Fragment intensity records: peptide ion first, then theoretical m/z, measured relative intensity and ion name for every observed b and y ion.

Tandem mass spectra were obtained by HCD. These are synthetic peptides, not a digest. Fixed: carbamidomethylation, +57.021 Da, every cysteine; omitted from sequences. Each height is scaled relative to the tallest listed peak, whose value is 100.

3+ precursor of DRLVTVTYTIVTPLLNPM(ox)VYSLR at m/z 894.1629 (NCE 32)
175.119	26 (y1)
441.231	33 (y7²⁺)
525.285	37 (b9²⁺)
538.298	17 (y4)
637.367	16 (y5)
659.863	42 (y11²⁺)
681.885	29 (b12²⁺)
684.404	55 (b6)
785.452	38 (b7)
881.455	91 (y7)
948.515	33 (b8)
948.519	33 (y16²⁺)
995.498	67 (y8)
1049.563	78 (b9)
1108.582	42 (y9)
1162.647	74 (b10)
1261.715	37 (b11)
1318.719	100 (y11)
1362.763	34 (b12)
1419.766	27 (y12)

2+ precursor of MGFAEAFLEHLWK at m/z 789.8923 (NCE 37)
147.113	26 (y1)
189.069	71 (b2)
333.192	48 (y2)
336.138	100 (b3)
407.175	7 (b4)
446.276	19 (y3)
522.287	5 (y8²⁺)
583.335	46 (y4)
712.378	43 (y5)
825.462	30 (y6)
972.530	26 (y7)
1043.567	33 (y8)
1172.610	21 (y9)
1243.647	11 (y10)

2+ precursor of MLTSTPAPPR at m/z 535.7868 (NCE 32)
175.119	4 (y1)
245.132	24 (b2)
269.161	10 (y5²⁺)
272.172	1 (y2)
319.685	4 (y6²⁺)
346.180	11 (b3)
369.224	15 (y3)
433.212	1 (b4)
440.262	5 (y4)
537.314	100 (y5)
638.362	15 (y6)
725.394	26 (y7)
826.442	63 (y8)
939.526	8 (y9)